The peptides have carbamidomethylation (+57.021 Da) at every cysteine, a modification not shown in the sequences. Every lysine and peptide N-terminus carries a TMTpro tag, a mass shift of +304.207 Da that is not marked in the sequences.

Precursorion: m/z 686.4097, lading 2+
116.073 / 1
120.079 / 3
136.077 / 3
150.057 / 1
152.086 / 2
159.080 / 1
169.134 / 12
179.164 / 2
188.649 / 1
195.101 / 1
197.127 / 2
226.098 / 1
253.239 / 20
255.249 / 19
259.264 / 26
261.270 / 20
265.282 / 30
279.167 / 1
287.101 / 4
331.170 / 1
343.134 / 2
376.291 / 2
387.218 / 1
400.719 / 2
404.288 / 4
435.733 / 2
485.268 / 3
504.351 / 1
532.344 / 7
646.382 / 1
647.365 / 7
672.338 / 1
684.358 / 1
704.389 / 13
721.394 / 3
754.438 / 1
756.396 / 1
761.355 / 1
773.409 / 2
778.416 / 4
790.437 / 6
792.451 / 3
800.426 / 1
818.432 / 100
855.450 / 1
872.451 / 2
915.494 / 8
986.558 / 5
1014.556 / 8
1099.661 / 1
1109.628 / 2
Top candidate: VQDGNPVILL
Confidence: secure
Modifications: only the fixed ones
Molecular formula: C56[13C]7H107N13[15N]2O18
Matched intensity: 52%
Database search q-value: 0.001
Species: Cricetulus griseus
Precursor neutral mass: 1370.805 Da
Cleavage: one end was not made by the enzyme
Residues whose order the peaks leave open: none
Ions assigned: b1 404.288, b2 532.344, b3 647.365, b4 704.389, b5 818.432, b6 915.494, b7 1014.556, b5-H2O 800.426, b8-H2O 1109.628, a1 376.291, a2 504.351, a5 790.437, a7 986.558, PV-CO internal 169.134, PV internal 197.127, DGN internal 287.101

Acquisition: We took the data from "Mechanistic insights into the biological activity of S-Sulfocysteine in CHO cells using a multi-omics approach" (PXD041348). The sample was obtained from Cricetulus griseus. Conditions of this sample: run type: fraction series; strain: CHO-K1 GS; material: cells; extract: tryptic peptides, high pH reversed-phase fraction; fraction: fraction 2. The digestion used trypsin. The instrument in this experiment was timsTOF Pro.